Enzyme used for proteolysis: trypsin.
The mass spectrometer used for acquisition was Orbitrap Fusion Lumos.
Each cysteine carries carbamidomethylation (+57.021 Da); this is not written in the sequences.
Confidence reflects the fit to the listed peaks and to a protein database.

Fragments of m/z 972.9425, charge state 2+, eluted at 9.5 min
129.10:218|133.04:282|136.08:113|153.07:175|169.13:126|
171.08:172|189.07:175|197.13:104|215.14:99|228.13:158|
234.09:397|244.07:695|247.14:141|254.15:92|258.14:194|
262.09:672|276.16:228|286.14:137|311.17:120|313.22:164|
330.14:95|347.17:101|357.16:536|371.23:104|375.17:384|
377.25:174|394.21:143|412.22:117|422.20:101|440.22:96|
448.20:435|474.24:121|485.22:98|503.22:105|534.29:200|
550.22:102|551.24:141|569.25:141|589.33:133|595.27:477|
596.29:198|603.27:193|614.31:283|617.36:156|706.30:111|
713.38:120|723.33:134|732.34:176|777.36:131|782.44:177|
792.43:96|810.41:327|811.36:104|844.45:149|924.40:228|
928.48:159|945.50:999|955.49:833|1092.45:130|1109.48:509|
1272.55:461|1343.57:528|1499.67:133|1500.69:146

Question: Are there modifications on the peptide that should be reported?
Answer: No, none to report.

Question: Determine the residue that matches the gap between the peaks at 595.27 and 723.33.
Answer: Here the gap is 128.06, a match for glutamine (Q) with its residue mass of 128.06.

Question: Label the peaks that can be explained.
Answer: 276.16 = y_2 +EK | 448.20 = y_4 +GD | 595.27 = y_5 +F | 723.33 = y_6 +Q | 924.40 = y_8 +NS | 1109.48 = y_10 +GQ | 1272.55 = y_11 +Y | 1343.57 = y_12 +A | 1499.67 = y_14 +GV | 262.09 = b_2 +CT | 375.17 = b_3 +I | 503.22 = b_5 +AG | 129.10 = y_1-H2O | 258.14 = y_2-H2O | 706.30 = y_6-NH3 | 1092.45 = y_10-NH3 | 244.07 = b_2-H2O | 357.16 = b_3-H2O | 485.22 = b_5-H2O | 133.04 = a_1 | 234.09 = a_2 | 347.17 = a_3 | 197.13 = internal TI-H2O | 215.14 = internal TI | 228.13 = internal AGV | 330.14 = internal QNS | 136.08 = imm Y

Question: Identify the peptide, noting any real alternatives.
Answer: CTIAGVAYGQNSQFGDEK
Posterior probability: 99%

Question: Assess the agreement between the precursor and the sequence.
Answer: The error is +1.1 ppm, given a calculated m/z of 972.9414.

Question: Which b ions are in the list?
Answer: b2, b3 and b5.